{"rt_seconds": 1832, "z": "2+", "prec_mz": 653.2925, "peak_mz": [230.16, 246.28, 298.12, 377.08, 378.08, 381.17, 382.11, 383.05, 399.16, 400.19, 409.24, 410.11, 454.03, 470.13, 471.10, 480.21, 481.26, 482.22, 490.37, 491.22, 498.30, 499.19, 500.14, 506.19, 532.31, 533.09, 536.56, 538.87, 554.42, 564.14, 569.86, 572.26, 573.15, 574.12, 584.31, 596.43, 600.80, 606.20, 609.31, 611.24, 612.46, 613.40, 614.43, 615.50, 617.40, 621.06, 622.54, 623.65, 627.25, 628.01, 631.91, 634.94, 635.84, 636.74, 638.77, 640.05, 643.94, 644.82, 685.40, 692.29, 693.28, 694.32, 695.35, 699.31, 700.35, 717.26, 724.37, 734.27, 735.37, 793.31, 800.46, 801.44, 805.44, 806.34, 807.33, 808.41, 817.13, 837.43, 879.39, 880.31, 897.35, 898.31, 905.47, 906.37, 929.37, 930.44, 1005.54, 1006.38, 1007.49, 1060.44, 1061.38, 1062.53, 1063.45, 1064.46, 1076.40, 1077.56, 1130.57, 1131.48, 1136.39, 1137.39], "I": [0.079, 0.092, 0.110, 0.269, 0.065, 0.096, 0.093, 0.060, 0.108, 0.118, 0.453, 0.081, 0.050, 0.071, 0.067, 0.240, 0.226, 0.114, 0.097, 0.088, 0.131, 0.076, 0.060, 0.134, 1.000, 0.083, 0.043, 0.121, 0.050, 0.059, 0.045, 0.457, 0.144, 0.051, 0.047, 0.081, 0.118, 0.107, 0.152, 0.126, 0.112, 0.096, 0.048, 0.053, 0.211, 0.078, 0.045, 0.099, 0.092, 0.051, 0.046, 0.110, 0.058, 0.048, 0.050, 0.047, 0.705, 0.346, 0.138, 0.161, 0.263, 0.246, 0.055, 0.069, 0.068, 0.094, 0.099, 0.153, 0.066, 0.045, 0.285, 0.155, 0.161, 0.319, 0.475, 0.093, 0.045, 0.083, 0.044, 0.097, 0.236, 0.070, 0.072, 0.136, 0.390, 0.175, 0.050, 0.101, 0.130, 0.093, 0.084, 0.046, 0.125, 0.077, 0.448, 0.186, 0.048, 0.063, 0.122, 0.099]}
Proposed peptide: NDFEDLYYAR
Match confidence: almost certain, 99%
Mods: none; Elemental formula: C59H80N14O20; Monoisotopic mass: 1304.5673 Da; Mass error: +2.4 ppm; Bonds covered: 9 of 9; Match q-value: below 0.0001; Observed mass: 1304.570 Da; Stretches of unproven order: none
Annotated peaks:
- 230.16: b2
- 246.28: y2
- 377.08: b3
- 378.08: b3 iso1
- 409.24: y3
- 410.11: y3 iso1
- 506.19: b4
- 538.87: y8²⁺
- 572.26: y4
- 573.15: y4 iso1
- 596.43: y9²⁺
- 621.06: b5
- 643.94: parent-H2O²⁺
- 685.40: y5
- 717.26: b6-NH3
- 734.27: b6
- 735.37: b6 iso1
- 800.46: y6
- 801.44: y6 iso1
- 879.39: b7-H2O
- 880.31: b7-NH3
- 897.35: b7
- 898.31: b7 iso1
- 929.37: y7
- 930.44: y7 iso1
- 1060.44: b8
- 1076.40: y8
- 1077.56: y8 iso1
- 1131.48: b9

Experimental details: organism=Eubacterium limosum. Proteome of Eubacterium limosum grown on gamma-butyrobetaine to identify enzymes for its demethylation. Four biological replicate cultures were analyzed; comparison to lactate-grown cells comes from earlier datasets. Conditions of this sample: strain: ATCC 8486; genome: CP019962.1; material: cells; treatment: gamma-butyrobetaine as growth substrate; dose: 50 mM; medium: defined anaerobic low salt medium. Peptides were produced with trypsin as the protease. MS/MS acquired on Orbitrap Fusion. Expect fragment mass errors of up to 0.5 m/z.